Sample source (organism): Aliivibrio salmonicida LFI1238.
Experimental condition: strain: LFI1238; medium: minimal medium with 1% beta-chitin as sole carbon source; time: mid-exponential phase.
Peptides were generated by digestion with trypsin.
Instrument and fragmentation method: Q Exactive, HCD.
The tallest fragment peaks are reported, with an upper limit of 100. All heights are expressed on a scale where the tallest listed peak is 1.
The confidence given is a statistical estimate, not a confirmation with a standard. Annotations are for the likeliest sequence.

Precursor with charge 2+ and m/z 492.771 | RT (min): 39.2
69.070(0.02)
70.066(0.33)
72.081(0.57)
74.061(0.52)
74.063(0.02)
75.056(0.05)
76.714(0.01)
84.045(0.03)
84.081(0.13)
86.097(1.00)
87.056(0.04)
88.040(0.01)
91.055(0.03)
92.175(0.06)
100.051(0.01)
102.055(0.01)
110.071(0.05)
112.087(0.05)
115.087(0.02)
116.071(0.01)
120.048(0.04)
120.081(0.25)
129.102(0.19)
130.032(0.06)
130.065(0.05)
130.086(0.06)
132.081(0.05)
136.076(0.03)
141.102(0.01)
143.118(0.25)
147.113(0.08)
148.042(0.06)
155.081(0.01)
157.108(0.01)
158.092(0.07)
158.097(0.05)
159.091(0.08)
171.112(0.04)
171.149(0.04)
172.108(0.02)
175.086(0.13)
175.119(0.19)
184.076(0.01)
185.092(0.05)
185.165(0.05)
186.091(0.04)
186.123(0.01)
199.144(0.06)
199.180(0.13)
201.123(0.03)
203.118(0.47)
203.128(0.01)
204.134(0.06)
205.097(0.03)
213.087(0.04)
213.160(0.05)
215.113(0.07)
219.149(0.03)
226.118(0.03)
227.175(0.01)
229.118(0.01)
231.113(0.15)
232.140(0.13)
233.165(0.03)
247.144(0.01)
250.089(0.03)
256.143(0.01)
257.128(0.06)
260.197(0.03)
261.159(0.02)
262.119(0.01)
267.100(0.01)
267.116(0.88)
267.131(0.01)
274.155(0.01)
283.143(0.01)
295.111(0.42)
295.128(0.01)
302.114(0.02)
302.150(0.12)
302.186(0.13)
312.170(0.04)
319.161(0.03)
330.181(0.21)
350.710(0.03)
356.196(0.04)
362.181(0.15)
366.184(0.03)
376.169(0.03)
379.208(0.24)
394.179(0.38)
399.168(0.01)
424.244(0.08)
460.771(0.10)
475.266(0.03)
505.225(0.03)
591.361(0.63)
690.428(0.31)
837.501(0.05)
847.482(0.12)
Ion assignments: 72.08 V immonium; 86.10 L/I immonium; 112.09 R-NH3 immonium; 120.05 a1; 120.08 F immonium; 157.11 y1-H2O; 158.09 y1-NH3; 171.15 int(VV-CO); 175.12 y1; 185.17 int(VI-CO); 199.14 int(VV); 205.10 int(FG); 213.16 int(VI); 215.11 y2-NH3; 219.15 int(FV-CO); 231.11 b2-CH4SO; 232.14 y2; 233.17 int(IF-CO); 247.14 int(FV); 261.16 int(IF); 267.12 a2; 295.11 b2; 330.18 b3-CH4SO; 362.18 y3-NH3; 366.18 a3; 376.17 b3-H2O; 379.21 y3; 394.18 b3; 460.77 prec-CH4SO++; 475.27 y4-NH3; 591.36 y5; 690.43 y6; 837.50 y7
Matches:
1. M[Oxidation]FVVIFGR: high, 99%
Calculated monoisotopic mass: 983.5263 Da | Cleavages seen: 6 of 7 | Neutral mass: 983.527 Da | Order taken from the database: V4-I5